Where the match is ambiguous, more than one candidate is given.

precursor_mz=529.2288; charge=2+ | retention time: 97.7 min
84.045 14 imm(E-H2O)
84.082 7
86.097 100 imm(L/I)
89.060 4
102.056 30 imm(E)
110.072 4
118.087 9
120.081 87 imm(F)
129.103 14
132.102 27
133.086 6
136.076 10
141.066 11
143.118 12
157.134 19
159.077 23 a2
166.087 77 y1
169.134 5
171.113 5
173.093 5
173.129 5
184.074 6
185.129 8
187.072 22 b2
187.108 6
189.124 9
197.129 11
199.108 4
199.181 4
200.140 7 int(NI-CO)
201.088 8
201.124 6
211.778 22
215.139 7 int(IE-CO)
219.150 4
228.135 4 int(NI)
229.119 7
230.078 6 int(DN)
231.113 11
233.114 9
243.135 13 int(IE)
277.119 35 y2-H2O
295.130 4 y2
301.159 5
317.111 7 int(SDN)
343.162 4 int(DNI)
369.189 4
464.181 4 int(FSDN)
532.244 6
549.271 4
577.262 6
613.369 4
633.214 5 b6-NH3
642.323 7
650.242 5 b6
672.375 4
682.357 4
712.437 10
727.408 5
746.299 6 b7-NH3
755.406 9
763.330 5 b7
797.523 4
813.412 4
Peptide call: GEFSDNIEF
Match confidence: high
Mods: none
Calculated mass: 1056.4400 Da
Error: +2.9 ppm
Share of listed intensity explained: 58%
Cleavages seen: 4 of 8
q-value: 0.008
Stretches of unproven order: G1-E2, F3-N6

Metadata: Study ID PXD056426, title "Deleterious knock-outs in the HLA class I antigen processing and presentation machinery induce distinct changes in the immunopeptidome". The material is from Homo sapiens. Experimental condition: strain: HAP1; material: cultured cells; extract: HLA class I immunopeptides (W6/32 immunoprecipitation). The peptides were analyzed without enzymatic digestion. Acquisition: HCD on Q Exactive HF.